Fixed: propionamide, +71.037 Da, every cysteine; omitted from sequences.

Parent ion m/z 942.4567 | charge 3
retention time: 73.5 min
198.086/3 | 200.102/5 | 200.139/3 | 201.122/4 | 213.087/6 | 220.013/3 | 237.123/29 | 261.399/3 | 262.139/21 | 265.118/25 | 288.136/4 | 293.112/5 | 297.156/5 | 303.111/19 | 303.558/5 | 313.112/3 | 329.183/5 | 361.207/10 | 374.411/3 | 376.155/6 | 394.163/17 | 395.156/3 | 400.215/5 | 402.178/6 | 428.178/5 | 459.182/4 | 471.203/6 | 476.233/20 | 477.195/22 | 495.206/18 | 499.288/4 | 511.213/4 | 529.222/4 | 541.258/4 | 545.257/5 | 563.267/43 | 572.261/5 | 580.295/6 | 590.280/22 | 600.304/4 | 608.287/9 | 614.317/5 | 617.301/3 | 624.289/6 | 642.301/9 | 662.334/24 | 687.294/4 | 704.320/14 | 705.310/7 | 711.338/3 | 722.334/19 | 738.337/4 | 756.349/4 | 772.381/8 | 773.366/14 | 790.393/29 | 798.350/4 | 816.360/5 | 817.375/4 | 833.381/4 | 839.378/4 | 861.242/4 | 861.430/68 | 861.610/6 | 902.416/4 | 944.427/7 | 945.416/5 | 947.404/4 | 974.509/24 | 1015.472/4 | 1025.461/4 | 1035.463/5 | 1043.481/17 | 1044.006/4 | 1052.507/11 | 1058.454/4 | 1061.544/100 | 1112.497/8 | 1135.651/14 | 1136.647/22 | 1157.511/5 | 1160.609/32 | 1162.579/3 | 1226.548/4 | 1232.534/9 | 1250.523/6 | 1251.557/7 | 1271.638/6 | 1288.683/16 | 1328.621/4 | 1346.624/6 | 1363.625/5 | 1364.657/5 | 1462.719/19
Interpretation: TYETINPTDGSALCQVSLAQVSDVDK
Est. probability: 99%
Other candidates: -
Mods: only the fixed ones
Elemental formula: C119H193N31O46S
Monoisotopic mass: 2824.3437 Da
Mass error: +1.6 ppm
Cleavages seen: 18 of 25
From protein: 10-formyltetrahydrofolate dehydrogenase (ALDH1L1, E1BMG9)
Taxon: Bos taurus
Residues the ladder does not order: T1-Y2, P7-D9, G10-L13, D25-K26
Fragment ions: y2 at 262.139, y3 at 361.207, y4 at 476.233, y5 at 563.267, y6 at 662.334, y7 at 790.393, y8 at 861.430, y9 at 974.509, y10 at 1061.544, y11 at 1160.609, y12 at 1288.683, y13 at 1462.719, y20^2 at 1052.507, b2 at 265.118, b3 at 394.163, b4 at 495.206, b5 at 608.287, b6 at 722.334, b9 at 1035.463, b13 at 1363.625, y5-18 at 545.257, y7-18 at 772.381, y7-17 at 773.366, y12-17 at 1271.638, y20-17^2 at 1044.006, b3-18 at 376.155, b4-18 at 477.195, b5-18 at 590.280, b6-18 at 704.320, b6-17 at 705.310, b8-18 at 902.416, b12-18 at 1232.534, b13-17 at 1346.624, a2 at 237.123, a5 at 580.295, int AQ at 200.102, int SL at 201.122, int LC at 288.136, int YE at 293.112, int CQ at 303.111, int TIN at 329.183, int SLAQ at 400.215, int CQV at 402.178, int NPTD at 428.178, int PTDGSA at 529.222

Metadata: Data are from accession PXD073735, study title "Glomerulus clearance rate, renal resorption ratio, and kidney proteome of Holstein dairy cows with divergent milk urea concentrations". The sample derives from Bos taurus. Experimental condition: strain: German Holstein; material: kidney cortex and medulla; medium: total mixed ration, 15% crude protein. Digestion: trypsin. The peptides were measured on Q Exactive HF.